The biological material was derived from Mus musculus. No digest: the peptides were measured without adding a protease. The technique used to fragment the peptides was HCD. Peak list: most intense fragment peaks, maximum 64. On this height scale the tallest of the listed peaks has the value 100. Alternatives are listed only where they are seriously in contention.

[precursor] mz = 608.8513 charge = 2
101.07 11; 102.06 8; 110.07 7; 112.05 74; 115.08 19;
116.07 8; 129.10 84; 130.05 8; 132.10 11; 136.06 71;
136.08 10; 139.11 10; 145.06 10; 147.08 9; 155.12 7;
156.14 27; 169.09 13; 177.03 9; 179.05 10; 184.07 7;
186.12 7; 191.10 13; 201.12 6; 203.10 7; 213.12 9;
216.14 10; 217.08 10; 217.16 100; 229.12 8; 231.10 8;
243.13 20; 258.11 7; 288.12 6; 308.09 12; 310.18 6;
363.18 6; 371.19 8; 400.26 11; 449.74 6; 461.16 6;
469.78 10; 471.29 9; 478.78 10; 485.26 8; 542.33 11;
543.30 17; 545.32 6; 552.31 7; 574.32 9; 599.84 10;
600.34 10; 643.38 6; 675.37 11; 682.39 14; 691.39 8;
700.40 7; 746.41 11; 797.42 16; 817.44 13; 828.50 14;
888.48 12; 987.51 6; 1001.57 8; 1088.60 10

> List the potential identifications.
{"KSLAAATGKQEL": 0.99}

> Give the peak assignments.
101.07 (immonium Q), 102.06 (immonium E), 132.10 (y_1), 216.14 (b_2), 243.13 (y_2-H2O), 371.19 (y_3-H2O), 400.26 (b_4), 469.78 (b_10-H2O^2), 471.29 (b_5), 478.78 (b_10^2), 542.33 (b_6), 543.30 (b_11^2), 574.32 (y_5), 599.84 (prec-H2O^2), 600.34 (prec-NH3^2), 643.38 (b_7), 675.37 (y_6), 682.39 (b_8-H2O), 700.40 (b_8), 746.41 (y_7), 817.44 (y_8), 828.50 (b_9), 888.48 (y_9), 1001.57 (y_10), 1088.60 (y_11)

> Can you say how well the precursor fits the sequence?
m/z (calc) = 608.8484; error = +4.7 ppm.

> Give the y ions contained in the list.
y1, y5, y6, y7, y8, y9, y10 and y11.

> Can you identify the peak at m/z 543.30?
m/z 543.30 is due to b_11^2, that is, the first 11 residues (KSLAAATGKQE), charge 2+.